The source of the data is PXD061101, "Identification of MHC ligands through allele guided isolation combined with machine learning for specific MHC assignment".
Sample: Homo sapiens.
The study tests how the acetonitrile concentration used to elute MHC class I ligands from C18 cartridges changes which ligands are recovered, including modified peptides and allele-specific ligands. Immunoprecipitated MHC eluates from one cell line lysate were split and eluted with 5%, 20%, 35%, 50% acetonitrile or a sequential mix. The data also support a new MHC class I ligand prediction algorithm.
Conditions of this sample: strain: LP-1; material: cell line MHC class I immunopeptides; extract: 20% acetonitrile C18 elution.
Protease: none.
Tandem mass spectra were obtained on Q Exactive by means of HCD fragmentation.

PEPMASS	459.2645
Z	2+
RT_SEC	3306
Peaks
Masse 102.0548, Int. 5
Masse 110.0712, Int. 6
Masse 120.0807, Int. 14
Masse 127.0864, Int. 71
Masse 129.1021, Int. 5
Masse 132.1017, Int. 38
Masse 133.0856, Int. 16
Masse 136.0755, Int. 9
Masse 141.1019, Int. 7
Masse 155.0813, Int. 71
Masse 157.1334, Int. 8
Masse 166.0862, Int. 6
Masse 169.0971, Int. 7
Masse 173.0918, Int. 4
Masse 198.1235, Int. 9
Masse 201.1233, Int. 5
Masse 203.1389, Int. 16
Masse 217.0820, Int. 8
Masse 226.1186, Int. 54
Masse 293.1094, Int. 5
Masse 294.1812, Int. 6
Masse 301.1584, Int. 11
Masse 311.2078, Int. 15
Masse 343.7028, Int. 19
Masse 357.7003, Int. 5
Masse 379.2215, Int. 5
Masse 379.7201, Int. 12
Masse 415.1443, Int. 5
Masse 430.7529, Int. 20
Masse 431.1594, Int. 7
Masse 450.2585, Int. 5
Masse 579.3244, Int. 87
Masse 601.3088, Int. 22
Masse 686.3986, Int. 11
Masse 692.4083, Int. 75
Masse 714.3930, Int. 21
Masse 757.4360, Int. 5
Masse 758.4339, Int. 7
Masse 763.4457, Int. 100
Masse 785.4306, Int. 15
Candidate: GPALGRSFL
Posterior probability: 99%
Alternatives: n/a
Mods: none
Elemental formula: C42H68N12O11
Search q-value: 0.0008
From protein: CD70 antigen (CD70, P32970)
Location: 78-86
Protein's organism: Homo sapiens
Precursor neutral mass: 916.514 Da
Order taken from the database: G5-F8
Peaks accounted for: 132.1017 is y1 +L | 579.3244 is y5 | 692.4083 is y6 +L | 763.4457 is y7 +A | 430.7529 is y8 2+ +P | 155.0813 is b2 +GP | 226.1186 is b3 +A | 127.0864 is a2 | 198.1235 is a3 | 450.2585 is precursor-H2O 2+ | 141.1019 is int PA-CO | 169.0971 is int PA | 120.0807 is F immonium